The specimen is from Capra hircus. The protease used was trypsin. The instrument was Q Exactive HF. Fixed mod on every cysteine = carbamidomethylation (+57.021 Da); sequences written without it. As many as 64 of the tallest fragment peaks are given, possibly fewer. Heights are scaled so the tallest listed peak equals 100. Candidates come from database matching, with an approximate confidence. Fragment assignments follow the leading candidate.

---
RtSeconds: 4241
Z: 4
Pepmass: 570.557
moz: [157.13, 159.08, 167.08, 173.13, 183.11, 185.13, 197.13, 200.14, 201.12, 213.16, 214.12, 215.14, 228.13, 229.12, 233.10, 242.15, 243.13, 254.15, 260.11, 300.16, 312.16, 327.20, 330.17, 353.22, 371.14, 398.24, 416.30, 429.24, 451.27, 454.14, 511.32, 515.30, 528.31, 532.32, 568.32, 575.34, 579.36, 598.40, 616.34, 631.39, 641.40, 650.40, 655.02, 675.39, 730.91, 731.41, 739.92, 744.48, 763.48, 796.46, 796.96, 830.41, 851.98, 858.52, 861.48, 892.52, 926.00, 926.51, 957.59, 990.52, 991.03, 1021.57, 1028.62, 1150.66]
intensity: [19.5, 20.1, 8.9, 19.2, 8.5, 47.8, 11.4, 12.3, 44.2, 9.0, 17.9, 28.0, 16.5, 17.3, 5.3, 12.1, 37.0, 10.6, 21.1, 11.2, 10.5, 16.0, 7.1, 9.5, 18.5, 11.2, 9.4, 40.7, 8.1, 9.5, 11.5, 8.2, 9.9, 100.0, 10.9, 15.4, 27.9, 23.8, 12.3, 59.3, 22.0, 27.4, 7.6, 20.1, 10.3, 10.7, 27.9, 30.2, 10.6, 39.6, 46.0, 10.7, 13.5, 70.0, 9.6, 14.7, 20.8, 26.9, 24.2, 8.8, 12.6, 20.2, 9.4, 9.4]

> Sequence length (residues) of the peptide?
It contains 19 residues.

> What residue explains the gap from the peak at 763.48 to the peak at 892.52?
A residue mass of 129.04, that of glutamate (E), matches the observed gap of 129.04.

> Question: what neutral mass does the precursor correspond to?
2278.199 Da, where the mass equals 4 times (m/z − 1.00728).

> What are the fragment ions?
416.30 = y3, 579.36 = y4, 650.40 = y5, 763.48 = y6, 892.52 = y7, 1021.57 = y8, 575.34 = y9^2, 675.39 = y11^2, 739.92 = y12^2, 796.46 = y13^2, 926.00 = y15^2, 990.52 = y16^2, 300.16 = b3, 200.14 = y3-NH3^2, 730.91 = y12-H2O^2, 851.98 = y14-NH3^2, 159.08 = a2, 312.16 = internal-IES-H2O, 330.17 = internal-IES, 731.41 = y12-H2O^2 iso1, 796.96 = y13^2 iso1, 926.51 = y15^2 iso1, 991.03 = y16^2 iso1

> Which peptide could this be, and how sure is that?
ADLEMQIESLKEELAYLRK (confident, 99%)

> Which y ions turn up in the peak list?
y3, y4, y5, y6, y7, y8, y9, y11, y12, y13, y15 and y16.